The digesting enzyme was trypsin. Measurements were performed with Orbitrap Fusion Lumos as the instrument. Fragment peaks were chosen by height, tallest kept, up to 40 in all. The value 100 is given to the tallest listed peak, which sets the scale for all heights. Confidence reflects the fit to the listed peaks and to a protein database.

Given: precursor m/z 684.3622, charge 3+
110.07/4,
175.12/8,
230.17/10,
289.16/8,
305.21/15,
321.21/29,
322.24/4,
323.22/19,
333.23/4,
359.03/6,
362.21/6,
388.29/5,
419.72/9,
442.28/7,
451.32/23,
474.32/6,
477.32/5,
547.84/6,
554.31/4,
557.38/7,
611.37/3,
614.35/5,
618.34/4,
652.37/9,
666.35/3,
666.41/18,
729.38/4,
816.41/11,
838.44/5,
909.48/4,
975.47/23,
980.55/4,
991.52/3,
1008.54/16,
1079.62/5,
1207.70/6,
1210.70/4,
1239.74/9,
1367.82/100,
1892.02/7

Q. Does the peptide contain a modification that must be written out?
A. Yes. Modification entry: a TMTpro tag on the N-terminus, dioxidation on M11 and a TMTpro tag on K12.

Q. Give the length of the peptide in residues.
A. Residues: 12.

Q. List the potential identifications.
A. {"(+304.21)-RFDDAVVQSDM(+31.99)K(+304.21)": 0.90}

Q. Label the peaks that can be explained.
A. y1+ 451.32; b6+ 1008.54; cleaved tag 305.21; y4+ 816.41; b4++ 419.72; b3++ 362.21; b4+ 838.44; y2+ 614.35; b7++ 554.31; b8++ 618.34; b5+ 909.48; y3+ 729.38; a6+ 980.55; b6-NH3+ 991.52

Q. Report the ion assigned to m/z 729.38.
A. Peak at m/z 729.38, assigned y3+: the last 3 residues (DMK), charge 1+.

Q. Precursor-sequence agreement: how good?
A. Against the calculated m/z of 684.3623, the error is -0.1 ppm.